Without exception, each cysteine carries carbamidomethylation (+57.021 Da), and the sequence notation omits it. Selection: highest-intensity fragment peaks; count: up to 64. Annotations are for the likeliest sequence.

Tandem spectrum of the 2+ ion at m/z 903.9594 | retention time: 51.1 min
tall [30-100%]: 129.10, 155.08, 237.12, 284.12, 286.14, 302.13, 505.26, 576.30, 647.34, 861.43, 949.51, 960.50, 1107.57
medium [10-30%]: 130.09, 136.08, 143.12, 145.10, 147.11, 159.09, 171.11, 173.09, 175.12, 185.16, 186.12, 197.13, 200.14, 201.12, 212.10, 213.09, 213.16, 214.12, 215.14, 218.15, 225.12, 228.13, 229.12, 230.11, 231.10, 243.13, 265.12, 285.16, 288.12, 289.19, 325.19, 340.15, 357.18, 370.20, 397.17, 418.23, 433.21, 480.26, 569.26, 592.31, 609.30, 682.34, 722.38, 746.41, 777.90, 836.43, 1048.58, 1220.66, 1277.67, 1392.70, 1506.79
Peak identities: 147.11 is y1 +K, 218.15 is y2 +A, 289.19 is y3 +A, 418.23 is y4 +E, 505.26 is y5 +S, 576.30 is y6 +A, 647.34 is y7 +A, 746.41 is y8 +V, 861.43 is y9 +D, 960.50 is y10 +V, 1107.57 is y11 +F, 1220.66 is y12 +L, 1277.67 is y13 +G, 1392.70 is y14 +D, 173.09 is b2 +AT, 302.13 is b3 +E, 129.10 is y1-H2O, 130.09 is y1-NH3, 200.14 is y2-H2O, 201.12 is y2-NH3, 155.08 is b2-H2O, 284.12 is b3-H2O, 569.26 is b6-H2O, 682.34 is b7-H2O, 145.10 is a2, 143.12 is GL-CO internal, 171.11 is GL internal, 212.10 is AAS-H2O internal, 213.09 is TE-H2O internal, 215.14 is EL-CO internal, 225.12 is EL-H2O internal, 229.12 is LD internal, 230.11 is AAS internal, 231.10 is TE internal, 243.13 is EL internal, 286.14 is LDG internal, 288.12 is ASE internal, 357.18 is DVAA internal, 433.21 is DGLF internal
Assignment: ATELDGLFVDVAASEAAK
Confidence: 0.99
Mods: none
Elemental formula: C79H127N19O29
Monoisotopic mass: 1805.9047 Da
Precursor mass error: -0.3 ppm
Intensity explained: 70%
Organism: Aliivibrio salmonicida
Precursor neutral mass: 1805.904 Da

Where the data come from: Sample organism: Aliivibrio salmonicida LFI1238. Experimental condition: strain: LFI1238; medium: minimal medium with 1% beta-chitin as sole carbon source; time: mid-exponential phase. Enzyme: trypsin. The fragmentation method was HCD, and the measurements were made on Q Exactive.